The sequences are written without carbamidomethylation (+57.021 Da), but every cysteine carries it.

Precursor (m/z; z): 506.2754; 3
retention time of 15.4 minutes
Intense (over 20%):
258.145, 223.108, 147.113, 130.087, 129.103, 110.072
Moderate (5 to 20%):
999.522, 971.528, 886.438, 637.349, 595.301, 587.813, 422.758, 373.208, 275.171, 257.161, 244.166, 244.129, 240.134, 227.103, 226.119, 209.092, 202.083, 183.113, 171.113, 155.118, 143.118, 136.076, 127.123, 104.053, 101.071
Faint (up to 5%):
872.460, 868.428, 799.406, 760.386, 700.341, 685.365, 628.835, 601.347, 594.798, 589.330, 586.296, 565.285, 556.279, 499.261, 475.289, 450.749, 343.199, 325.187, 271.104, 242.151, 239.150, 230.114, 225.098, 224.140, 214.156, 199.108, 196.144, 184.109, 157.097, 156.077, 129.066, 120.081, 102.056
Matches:
#1 DKVNRESVNSIQK: firm, 99%
Modifications: none | Chemical formula: C62H109N21O23 | Theoretical neutral mass: 1515.8005 Da | Precursor mass error: +2.5 ppm | Protein match: Carnitine O-acetyltransferase (Crat, P47934) | Protein positions: 269-281 | Species: Mus musculus | Measured neutral mass: 1515.804 Da
Peak labels: 147.113 y_1 +K; 275.171 y_2 +Q; 475.289 y_4 +SI; 589.330 y_5 +N; 587.813 y_10++; 637.349 y_11++ +V; 244.129 b_2 +DK; 343.199 b_3 +V; 565.285 b_10++; 129.103 y_1-H2O; 130.087 y_1-NH3; 257.161 y_2-H2O; 258.145 y_2-NH3; 628.835 y_11-NH3++; 226.119 b_2-H2O; 227.103 b_2-NH3; 325.187 b_3-H2O; 556.279 b_10-H2O++; 499.261 internal VNRE; 101.071 imm. Q; 102.056 imm. E

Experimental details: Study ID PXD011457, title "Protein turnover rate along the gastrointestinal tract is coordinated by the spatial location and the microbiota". Sample from Mus musculus. Conditions of this sample: fraction: SAX fraction pH 11. Enzymatic digestion was performed using trypsin. The experiment used HCD for fragmentation.